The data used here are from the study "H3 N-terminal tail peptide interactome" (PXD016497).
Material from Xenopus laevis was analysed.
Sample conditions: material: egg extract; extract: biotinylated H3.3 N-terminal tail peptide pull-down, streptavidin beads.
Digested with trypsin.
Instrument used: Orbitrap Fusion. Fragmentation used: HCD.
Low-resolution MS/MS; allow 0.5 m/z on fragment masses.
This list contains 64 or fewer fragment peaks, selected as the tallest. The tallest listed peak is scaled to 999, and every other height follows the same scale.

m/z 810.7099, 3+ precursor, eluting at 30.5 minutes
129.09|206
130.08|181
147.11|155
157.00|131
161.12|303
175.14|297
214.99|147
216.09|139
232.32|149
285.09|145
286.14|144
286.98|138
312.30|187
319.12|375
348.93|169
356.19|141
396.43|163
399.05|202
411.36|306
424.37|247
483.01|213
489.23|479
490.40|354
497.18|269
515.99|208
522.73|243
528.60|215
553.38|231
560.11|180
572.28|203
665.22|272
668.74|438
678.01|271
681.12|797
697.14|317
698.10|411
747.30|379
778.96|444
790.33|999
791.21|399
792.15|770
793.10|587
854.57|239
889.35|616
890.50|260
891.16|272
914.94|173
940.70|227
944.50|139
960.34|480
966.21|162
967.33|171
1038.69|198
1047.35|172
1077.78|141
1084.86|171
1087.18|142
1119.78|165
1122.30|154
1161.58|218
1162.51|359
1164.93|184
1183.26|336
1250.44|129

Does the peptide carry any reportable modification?
None to report.

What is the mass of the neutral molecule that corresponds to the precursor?
Using (m/z − 1.00728) × 3, the mass is 2429.108 Da.

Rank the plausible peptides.
1) TSPADHGGSVGSESGGSAVDSVAVSGR (confident)

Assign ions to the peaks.
y1-H2O: 157.00
a2: 161.12
y1: 175.14
y3: 319.12
y5: 489.23
y13-H2O++: 572.28
y8: 790.33
y8 iso1: 791.21
y19++: 854.57
y9: 889.35
y9 iso1: 890.50
y10: 960.34
y11 or b24-H2O++: 1047.35
y13: 1161.58
y26++: 1164.93

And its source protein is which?
E3 ubiquitin-protein ligase UBR4 isoform X6 (LOC108695960, A0A8J1L8B6), residues 2919 to 2945.

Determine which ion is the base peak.
Identity of m/z 790.33: y8 - the last 8 residues (DSVAVSGR), charge 1+.

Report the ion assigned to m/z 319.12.
m/z 319.12 corresponds to y3, i.e. the last 3 residues (SGR), charge 1+.